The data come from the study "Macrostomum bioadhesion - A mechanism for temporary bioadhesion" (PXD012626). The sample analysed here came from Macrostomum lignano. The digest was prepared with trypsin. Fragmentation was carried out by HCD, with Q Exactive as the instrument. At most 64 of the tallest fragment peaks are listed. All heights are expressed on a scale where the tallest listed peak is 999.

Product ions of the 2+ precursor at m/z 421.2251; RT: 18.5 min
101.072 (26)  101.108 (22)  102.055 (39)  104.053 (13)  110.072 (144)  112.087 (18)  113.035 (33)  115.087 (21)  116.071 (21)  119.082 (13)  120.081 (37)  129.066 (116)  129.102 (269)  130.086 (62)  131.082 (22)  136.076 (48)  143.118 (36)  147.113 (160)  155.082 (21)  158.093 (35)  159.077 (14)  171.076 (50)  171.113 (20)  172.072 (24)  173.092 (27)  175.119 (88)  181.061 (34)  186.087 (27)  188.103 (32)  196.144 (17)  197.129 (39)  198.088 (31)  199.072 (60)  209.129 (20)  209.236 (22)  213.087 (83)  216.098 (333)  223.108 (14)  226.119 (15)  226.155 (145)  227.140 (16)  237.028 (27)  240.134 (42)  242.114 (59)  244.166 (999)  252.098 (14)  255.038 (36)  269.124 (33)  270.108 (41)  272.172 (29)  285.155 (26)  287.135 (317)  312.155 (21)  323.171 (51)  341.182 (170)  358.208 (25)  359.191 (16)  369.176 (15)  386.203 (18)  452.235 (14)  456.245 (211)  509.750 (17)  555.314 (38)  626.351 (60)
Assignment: TNAVPDPK (prob. 0.99)
Mods: none | Chemical formula: C36H60N10O13 | Theoretical neutral mass: 840.4341 Da | Share of listed intensity explained: 74% | Bonds covered: 6 of 7 | Neutral mass: 840.436 Da
Fragment annotation:
| m/z | ion |
|---|---|
| 147.113 | y1 |
| 244.166 | y2 |
| 359.191 | y3 |
| 456.245 | y4 |
| 555.314 | y5 |
| 626.351 | y6 |
| 216.098 | b2 |
| 287.135 | b3 |
| 386.203 | b4 |
| 129.102 | y1-H2O |
| 130.086 | y1-NH3 |
| 226.155 | y2-H2O |
| 227.140 | y2-NH3 |
| 341.182 | y3-H2O |
| 198.088 | b2-H2O |
| 199.072 | b2-NH3 |
| 269.124 | b3-H2O |
| 270.108 | b3-NH3 |
| 369.176 | b4-NH3 |
| 188.103 | a2 |
| 358.208 | a4 |
| 143.118 | AV-CO internal |
| 158.093 | NA-CO internal |
| 171.113 | AV internal |
| 186.087 | NA internal |
| 197.129 | VP internal |
| 213.087 | PD internal |
| 285.155 | NAV internal |
| 312.155 | VPD internal |
| 101.108 | imm. K |